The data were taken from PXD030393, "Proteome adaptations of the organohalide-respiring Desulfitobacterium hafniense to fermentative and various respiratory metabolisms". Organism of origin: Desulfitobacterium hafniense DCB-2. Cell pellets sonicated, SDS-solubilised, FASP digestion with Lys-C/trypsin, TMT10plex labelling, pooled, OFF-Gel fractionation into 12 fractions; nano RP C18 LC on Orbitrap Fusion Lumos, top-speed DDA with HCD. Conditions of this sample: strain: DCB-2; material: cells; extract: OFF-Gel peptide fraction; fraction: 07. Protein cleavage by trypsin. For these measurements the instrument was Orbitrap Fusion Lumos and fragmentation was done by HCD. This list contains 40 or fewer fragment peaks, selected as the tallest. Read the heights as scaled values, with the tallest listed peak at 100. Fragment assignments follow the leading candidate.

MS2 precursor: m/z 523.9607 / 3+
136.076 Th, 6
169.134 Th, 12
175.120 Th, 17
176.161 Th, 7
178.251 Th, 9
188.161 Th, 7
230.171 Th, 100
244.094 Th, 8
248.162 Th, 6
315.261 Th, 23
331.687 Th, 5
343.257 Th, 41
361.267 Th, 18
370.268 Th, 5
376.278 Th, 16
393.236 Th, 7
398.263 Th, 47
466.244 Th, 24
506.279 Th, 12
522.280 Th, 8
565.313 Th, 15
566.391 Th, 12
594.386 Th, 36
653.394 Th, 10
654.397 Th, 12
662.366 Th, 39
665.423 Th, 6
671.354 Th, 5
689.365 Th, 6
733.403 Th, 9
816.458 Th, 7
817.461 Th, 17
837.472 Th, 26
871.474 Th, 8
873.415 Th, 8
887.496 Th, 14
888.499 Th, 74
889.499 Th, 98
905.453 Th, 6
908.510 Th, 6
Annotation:
136.08 → imm Y
175.12 → y(1)
230.17 → tag ion
244.09 → internal AGD
331.69 → y(6) 2+
370.27 → a(2)
398.26 → b(2)
466.24 → y(4)
565.31 → y(5)
566.39 → a(4)
594.39 → b(4)
662.37 → y(6)
665.42 → b(5)
733.40 → y(7)
837.47 → b(7)
905.45 → y(9)
908.51 → b(8)
What it could be: {"[+229.1629]-PAPVAGDAPVGAYR": "99%"}
Modifications: a TMT 6/10/11-plex tag on the N-terminus | Molecular formula: C68[13C]4H113N18[15N]O20 | Precursor mass error: +5.7 ppm | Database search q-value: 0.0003 | From protein: Proline--tRNA ligase (proS, B8FR28) | Location: 241-254 | Observed mass: 1568.860 Da